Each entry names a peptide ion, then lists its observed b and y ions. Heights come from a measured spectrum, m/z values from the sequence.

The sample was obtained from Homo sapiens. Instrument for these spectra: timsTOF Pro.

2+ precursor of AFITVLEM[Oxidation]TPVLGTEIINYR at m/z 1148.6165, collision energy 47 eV
332.197 47 b3
338.182 26 y2
433.245 25 b4
452.225 100 y3
532.313 100 b5
565.309 53 y4
645.397 25 b6
678.393 54 y5
774.440 77 b7
807.436 41 y6
908.484 37 y7
921.475 41 b8
965.505 51 y8
1022.523 53 b9
1078.589 9 y9
1218.644 58 b11
1274.710 28 y11
1375.758 35 y12
1489.797 25 b14
1651.836 47 y14

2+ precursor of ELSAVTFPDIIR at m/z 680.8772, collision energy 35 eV
243.134 11 b2
288.203 38 y2
330.166 13 b3
401.203 16 b4
401.287 23 y3
500.271 13 b5
516.314 11 y4
601.319 15 b6
613.367 64 y5
748.388 16 b7
760.435 24 y6
861.483 100 y7
960.551 22 y8
1031.588 43 y9
1118.620 11 y10

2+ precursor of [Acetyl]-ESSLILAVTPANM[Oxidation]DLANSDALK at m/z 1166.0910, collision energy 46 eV
260.197 54 y2
331.234 25 y3
346.124 42 b3
446.261 19 y4
459.209 79 b4
533.293 33 y5
572.293 62 b5
647.336 29 y6
685.377 63 b6
718.373 14 y7
756.414 100 b7
831.457 27 y8
855.482 61 b8
956.530 47 b9
1093.519 14 y10
1375.652 33 y13
1476.700 50 y14
1575.768 7 y15

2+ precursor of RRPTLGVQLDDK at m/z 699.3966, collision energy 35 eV
262.140 56 y2
313.210 96 b2
377.167 28 y3
490.251 49 y4
511.310 90 b4
618.309 100 y5
624.394 81 b5
681.415 69 b6
717.378 40 y6
908.542 12 b8
1021.627 27 b9
1085.584 29 y10
1241.685 33 y11

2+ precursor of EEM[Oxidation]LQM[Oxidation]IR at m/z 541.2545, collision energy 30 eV
259.092 48 b2
288.203 96 y2
406.128 45 b3
435.238 63 y3
563.297 63 y4
647.271 36 b5
676.381 100 y5
823.416 11 y6
952.459 22 y7

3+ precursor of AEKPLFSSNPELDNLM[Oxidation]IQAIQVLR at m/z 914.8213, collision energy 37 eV
201.087 20 b2
288.203 35 y2
329.182 26 b3
387.271 39 y3
414.259 26 y7++
426.235 25 b4
470.801 39 y8++
515.330 62 y4
536.277 17 b10++
539.319 8 b5
544.318 45 y9++
600.798 24 b11++
600.860 19 y10++
628.414 100 y5
657.340 34 b12++
657.882 31 y11++
686.387 25 b6
699.451 31 y6
714.854 25 b13++
715.395 15 y12++
771.875 30 b14++
771.937 22 y13++
773.419 18 b7
827.510 77 y7
828.417 27 b15++
860.451 19 b8
884.985 19 y15++
901.935 21 b16++
940.594 37 y8
958.477 21 b17++
974.494 35 b9
985.522 25 y17++
1022.506 16 b18++
1029.038 29 y18++
1058.025 29 b19++
1071.547 4 b10
1087.629 26 y9
1102.573 19 y19++
1114.567 23 b20++
1159.115 35 y20++
1178.596 19 b21++
1200.589 17 b11
1200.713 17 y10
1207.641 29 y21++
1228.130 23 b22++
1284.672 18 b23++
1313.674 21 b12
1314.756 20 y11
1429.783 8 y12
1542.743 20 b14

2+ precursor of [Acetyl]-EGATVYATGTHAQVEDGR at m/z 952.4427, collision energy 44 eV
347.167 100 y3
401.167 30 b4
476.210 46 y4
500.235 18 b5
575.278 28 y5
663.298 40 b6
703.337 10 y6
774.374 67 y7
835.383 16 b8
911.433 20 y8
1012.481 25 y9
1069.502 34 y10
1170.550 22 y11